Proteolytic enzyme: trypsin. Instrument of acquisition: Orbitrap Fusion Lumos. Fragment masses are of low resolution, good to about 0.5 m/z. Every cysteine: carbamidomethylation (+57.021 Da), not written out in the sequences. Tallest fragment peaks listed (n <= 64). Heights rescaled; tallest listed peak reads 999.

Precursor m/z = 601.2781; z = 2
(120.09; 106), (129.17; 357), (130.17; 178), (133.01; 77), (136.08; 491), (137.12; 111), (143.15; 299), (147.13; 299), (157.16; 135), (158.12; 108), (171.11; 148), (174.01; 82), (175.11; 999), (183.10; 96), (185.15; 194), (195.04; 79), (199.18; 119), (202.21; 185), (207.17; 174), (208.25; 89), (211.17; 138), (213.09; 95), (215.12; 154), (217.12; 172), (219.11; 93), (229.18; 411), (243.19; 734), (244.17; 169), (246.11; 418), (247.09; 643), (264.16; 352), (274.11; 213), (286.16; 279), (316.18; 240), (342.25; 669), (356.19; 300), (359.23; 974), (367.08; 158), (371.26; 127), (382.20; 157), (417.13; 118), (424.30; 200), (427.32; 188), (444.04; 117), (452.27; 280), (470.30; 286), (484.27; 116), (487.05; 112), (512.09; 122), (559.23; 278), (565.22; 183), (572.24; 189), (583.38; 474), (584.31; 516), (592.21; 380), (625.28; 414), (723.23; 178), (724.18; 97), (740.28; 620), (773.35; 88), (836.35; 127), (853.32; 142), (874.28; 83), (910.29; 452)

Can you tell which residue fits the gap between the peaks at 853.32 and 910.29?
For a gap of 56.97, the match is glycine (G), with residue mass 57.02.

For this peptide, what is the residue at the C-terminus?
Lysine, K.

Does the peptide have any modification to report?
Modifications to report: none.

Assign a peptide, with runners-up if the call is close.
QYGLDNSGGYK 99%

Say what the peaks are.
147.13 [y1] | 367.08 [y3] | 424.30 [y4] | 625.28 [y6] | 740.28 [y7] | 853.32 [y8] | 427.32 [y8^2+] | 910.29 [y9] | 129.17 [y1-H2O] | 723.23 [y7-NH3] | 836.35 [y8-NH3] | 274.11 [b2-H2O] | 559.23 [b5-H2O] | 874.28 [b9-H2O] | 264.16 [a2] | 592.21 [p-H2O^2+] | 136.08 [Y immonium] | 724.18 [y7-NH3 13C]

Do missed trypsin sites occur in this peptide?
Zero missed sites.